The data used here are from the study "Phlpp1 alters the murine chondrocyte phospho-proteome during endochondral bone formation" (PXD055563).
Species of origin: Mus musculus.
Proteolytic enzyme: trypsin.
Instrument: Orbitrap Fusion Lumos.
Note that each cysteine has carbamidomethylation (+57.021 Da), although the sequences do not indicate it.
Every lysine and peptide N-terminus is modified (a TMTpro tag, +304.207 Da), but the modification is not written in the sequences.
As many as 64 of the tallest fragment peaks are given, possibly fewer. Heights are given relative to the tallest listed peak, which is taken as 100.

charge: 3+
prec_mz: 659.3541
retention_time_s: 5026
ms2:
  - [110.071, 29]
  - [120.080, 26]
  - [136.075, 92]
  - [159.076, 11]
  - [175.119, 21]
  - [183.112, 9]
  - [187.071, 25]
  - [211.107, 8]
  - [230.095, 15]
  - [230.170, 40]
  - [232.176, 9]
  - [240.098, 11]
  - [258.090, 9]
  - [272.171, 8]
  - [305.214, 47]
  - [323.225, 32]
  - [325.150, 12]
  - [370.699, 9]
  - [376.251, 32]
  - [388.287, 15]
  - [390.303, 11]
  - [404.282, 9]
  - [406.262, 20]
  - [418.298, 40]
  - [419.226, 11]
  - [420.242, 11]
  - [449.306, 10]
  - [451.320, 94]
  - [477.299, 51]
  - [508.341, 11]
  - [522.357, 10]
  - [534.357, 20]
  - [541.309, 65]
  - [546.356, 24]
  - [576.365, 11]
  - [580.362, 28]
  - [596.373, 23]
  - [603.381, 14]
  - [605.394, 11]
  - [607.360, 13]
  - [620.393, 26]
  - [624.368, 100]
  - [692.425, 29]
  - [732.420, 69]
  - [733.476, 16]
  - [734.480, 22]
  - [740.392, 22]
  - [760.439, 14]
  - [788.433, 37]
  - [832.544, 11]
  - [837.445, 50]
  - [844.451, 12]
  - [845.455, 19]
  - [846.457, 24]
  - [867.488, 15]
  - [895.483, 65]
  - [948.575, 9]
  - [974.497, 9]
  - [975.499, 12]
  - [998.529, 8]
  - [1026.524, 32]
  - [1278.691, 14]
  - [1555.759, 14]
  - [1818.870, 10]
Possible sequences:
* IQGEYMIPCEK	very high, 99%
Mods: only the fixed ones
Molecular formula: C75[13C]14H144N16[15N]4O25S2
Calculated monoisotopic mass: 1975.0404 Da
Cleavages seen: 10 of 10
Cleavage: one end was not made by the enzyme
Order not shown by the fragments: none
Peak identities:
mz,ion
451.320,y1
580.362,y2
740.392,y3
370.699,y3^2
837.445,y4
419.226,y4^2
418.298,b1
546.356,b2
603.381,b3
732.420,b4
895.483,b5
1026.524,b6
390.303,a1
867.488,a5
998.529,a6
136.075,imm. Y
305.214,cleaved tag